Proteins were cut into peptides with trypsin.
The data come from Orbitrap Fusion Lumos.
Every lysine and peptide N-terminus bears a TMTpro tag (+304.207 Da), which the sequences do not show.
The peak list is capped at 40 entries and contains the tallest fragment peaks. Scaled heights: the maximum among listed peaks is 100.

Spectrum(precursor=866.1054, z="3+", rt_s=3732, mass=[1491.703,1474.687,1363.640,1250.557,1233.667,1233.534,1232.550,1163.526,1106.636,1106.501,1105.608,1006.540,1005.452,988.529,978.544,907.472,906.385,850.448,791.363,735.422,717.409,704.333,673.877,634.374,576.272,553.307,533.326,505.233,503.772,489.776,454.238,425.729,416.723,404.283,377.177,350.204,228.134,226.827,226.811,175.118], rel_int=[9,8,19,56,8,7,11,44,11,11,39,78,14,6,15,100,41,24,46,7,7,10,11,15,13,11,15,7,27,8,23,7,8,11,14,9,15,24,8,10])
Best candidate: VETTDGVVQLSGTVDSQAQSDR
Match probability: 0.99
Theoretical neutral mass: 2595.2949 Da | Precursor error: -0.2 ppm | Intensity explained: 82% | Bonds covered: 20 of 21 | Observed mass: 2595.294 Da | Order taken from the database: S20-D21
Assignments: [(175.118, "y(1)"), (228.134, "VQ internal"), (377.177, "y(3)"), (404.283, "b(1)"), (505.233, "y(4)"), (533.326, "b(2)"), (576.272, "y(5)"), (634.374, "b(3)"), (704.333, "y(6)"), (717.409, "b(4)-H2O"), (735.422, "b(4)"), (791.363, "y(7)"), (850.448, "b(5)"), (906.385, "y(8)"), (907.472, "b(6)"), (978.544, "a(7)"), (988.529, "b(7)-H2O"), (1005.452, "y(9)"), (1006.540, "b(7)"), (1105.608, "b(8)"), (1106.501, "y(10)"), (1163.526, "y(11)"), (1232.550, "y(12)-H2O"), (1233.534, "y(12)-NH3"), (1233.667, "b(9)"), (1250.557, "y(12)"), (1363.640, "y(13)"), (1474.687, "y(14)-NH3"), (1491.703, "y(14)")]